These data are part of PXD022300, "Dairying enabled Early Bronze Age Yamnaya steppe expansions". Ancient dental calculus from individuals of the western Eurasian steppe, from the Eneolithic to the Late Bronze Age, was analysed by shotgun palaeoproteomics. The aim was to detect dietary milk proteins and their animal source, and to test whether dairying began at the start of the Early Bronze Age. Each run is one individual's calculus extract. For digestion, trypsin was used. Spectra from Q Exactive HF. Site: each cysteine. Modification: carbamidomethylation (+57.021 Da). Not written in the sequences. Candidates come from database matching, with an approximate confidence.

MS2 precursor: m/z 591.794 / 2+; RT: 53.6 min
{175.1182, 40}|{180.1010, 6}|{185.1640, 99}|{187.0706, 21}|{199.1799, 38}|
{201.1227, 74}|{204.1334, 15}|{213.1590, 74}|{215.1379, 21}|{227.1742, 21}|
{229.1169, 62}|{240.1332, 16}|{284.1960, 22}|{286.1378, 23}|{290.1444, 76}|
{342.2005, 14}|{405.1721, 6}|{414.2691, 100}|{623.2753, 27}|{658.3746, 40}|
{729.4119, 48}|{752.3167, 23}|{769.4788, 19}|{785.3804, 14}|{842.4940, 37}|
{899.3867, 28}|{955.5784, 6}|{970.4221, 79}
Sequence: VLAFEFAN[+0.9840]N[+0.9840]R (confidence 0.99)
Modified residues: deamidation on N8 and deamidation on N9
Intensity explained: 47%
Neutral mass: 1181.573 Da
Stretches of unproven order: V1-L2, F6-A7
Labelled peaks: y1 at 175.1182, y2 at 290.1444, y3 at 405.1721, y5 at 623.2753, y6 at 752.3167, y7 at 899.3867, y8 at 970.4221, b2 at 213.1590, b3 at 284.1960, a2 at 185.1640, int(AN[+0.9840]) at 187.0706